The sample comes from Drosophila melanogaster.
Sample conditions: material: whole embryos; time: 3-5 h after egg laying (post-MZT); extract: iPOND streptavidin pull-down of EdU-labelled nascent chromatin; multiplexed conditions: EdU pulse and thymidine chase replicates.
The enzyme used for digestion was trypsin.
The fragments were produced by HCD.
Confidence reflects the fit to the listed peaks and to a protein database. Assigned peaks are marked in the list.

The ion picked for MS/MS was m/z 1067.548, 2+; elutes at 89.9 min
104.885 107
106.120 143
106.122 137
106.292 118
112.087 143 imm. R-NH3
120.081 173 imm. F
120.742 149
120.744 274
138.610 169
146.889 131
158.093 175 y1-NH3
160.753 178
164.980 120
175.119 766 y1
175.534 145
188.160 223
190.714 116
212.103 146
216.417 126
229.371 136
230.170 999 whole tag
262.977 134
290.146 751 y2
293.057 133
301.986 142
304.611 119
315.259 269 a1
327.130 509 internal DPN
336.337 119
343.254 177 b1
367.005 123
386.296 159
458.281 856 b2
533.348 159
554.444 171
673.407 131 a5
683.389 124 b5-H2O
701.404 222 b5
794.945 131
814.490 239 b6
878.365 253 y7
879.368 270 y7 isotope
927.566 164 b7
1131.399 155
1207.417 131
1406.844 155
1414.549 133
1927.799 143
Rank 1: (+229.16)-LDVGSLLITDPNDFDDR (prob. 99%)
PTMs: a TMT 6/10/11-plex tag on the N-terminus; Elemental formula: C90[13C]4H149N22[15N]O33; Theoretical neutral mass: 2133.0793 Da; Explained intensity: 58%; Cleavages seen: 8 of 16; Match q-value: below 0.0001; Measured neutral mass: 2133.081 Da